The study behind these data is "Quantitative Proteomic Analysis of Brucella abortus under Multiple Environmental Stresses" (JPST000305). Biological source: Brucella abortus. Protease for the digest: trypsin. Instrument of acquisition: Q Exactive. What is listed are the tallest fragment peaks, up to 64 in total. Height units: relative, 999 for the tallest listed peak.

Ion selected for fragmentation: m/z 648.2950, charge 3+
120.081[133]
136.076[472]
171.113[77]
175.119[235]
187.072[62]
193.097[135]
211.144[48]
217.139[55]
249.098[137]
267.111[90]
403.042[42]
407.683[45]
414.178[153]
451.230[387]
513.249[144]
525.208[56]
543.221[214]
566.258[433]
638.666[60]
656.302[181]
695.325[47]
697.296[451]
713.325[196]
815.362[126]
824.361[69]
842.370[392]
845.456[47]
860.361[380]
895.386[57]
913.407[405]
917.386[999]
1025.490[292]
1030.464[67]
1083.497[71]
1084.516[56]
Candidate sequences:
* EHFELGEALGYMDFER (firm)
PTMs: none
Intensity explained: 82%
Neutral mass: 1941.863 Da
Peak identities:
120.081: immonium F
136.076: immonium Y
171.113: internal LG
175.119: y(1)
187.072: internal GE
249.098: b(2)-H2O
267.111: b(2)
414.178: b(3)
451.230: y(3)
525.208: b(4)-H2O
543.221: b(4)
566.258: y(4)
656.302: b(5)
697.296: y(5)
713.325: b(6)
824.361: b(7)-H2O
842.370: b(7)
860.361: y(6)
913.407: b(8)
917.386: y(7)
1030.464: y(8)